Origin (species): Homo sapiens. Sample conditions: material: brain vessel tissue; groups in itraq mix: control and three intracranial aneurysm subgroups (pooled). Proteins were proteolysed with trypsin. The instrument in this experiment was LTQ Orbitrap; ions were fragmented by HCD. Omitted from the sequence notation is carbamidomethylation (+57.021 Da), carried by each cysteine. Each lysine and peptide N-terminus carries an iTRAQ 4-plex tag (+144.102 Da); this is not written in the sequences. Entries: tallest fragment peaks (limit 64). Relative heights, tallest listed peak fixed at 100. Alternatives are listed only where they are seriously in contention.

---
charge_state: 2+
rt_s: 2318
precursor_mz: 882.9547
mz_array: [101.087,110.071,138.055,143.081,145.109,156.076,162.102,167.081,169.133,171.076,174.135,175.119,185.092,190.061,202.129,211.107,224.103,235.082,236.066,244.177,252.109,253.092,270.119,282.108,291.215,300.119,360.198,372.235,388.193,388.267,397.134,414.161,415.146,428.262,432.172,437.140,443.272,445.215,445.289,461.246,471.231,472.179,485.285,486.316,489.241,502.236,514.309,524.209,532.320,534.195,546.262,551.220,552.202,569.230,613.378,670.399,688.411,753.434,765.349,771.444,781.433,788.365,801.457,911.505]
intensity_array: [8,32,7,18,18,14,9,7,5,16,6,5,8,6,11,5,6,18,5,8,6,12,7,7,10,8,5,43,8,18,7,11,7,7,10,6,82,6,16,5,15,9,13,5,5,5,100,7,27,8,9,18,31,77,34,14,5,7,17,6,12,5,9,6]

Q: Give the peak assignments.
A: 156.08 -> y1, 270.12 -> y2, 472.18 -> y4, 569.23 -> y5, 765.35 -> y7, 244.18 -> b1, 372.24 -> b2, 443.27 -> b3, 514.31 -> b4, 613.38 -> b5, 670.40 -> b6, 771.44 -> b7, 252.11 -> y2-H2O, 253.09 -> y2-NH3, 551.22 -> y5-H2O, 552.20 -> y5-NH3, 445.22 -> y9-H2O++, 753.43 -> b7-H2O, 911.51 -> b9-H2O, 486.32 -> a4, 143.08 -> int(AA), 167.08 -> int(PS-H2O), 185.09 -> int(PS), 282.11 -> int(PSD-H2O), 300.12 -> int(PSD), 414.16 -> int(PSDN), 110.07 -> imm. H, 145.11 -> intact tag

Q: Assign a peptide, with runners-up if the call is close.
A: VQAAVGTSAAPVPSDNH
Chance of being right: 99%